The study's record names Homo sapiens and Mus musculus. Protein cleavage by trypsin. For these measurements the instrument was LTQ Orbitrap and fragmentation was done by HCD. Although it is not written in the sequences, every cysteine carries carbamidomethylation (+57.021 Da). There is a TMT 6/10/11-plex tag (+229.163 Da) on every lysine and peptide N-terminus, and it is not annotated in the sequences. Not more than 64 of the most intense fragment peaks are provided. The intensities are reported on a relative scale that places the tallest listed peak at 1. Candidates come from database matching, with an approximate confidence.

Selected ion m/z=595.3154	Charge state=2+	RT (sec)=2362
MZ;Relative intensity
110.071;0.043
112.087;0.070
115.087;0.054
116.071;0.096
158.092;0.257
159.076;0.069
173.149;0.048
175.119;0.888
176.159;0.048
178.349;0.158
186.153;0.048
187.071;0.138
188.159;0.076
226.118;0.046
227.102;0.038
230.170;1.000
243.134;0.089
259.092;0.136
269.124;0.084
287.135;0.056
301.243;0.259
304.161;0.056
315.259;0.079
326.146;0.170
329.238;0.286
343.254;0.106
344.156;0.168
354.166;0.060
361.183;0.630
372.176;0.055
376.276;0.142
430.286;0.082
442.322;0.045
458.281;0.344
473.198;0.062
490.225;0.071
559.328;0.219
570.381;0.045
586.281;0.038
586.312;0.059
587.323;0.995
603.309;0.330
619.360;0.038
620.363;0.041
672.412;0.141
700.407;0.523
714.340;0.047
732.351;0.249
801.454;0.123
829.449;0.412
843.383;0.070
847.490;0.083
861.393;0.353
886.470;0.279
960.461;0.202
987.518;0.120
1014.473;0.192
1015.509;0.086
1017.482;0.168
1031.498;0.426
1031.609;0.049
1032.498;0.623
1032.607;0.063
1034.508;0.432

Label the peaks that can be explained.
175.119 y1, 304.161 y2, 361.183 y3, 490.225 y4, 603.309 y5, 732.351 y6, 861.393 y7, 329.238 b1, 458.281 b2, 587.323 b3, 700.407 b4, 829.449 b5, 886.470 b6, 1015.509 b7, 158.092 y1-NH3, 287.135 y2-NH3, 344.156 y3-NH3, 473.198 y4-NH3, 586.281 y5-NH3, 714.340 y6-H2O, 843.383 y7-H2O, 301.243 a1, 430.286 a2, 559.328 a3, 672.412 a4, 801.454 a5, 987.518 a7, 586.312 p-H2O^2, 159.076 int EG-CO, 187.071 int EG, 243.134 int EL, 259.092 int EE, 354.166 int EEL-H2O, 372.176 int EEL, 112.087 immonium R-NH3, 230.170 whole tag

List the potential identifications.
VEELEGER (99%)

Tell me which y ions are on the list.
y1, y2, y3, y4, y5, y6 and y7.

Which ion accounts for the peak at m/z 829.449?
At m/z 829.449: b5, corresponding to the first 5 residues (VEELE), charge 1+.

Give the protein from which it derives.
Mitotic spindle assembly checkpoint protein MAD1 (MAD1L1, Q9Y6D9, Homo sapiens), residues 505 to 512 (not unique: other genes encoding it, 1).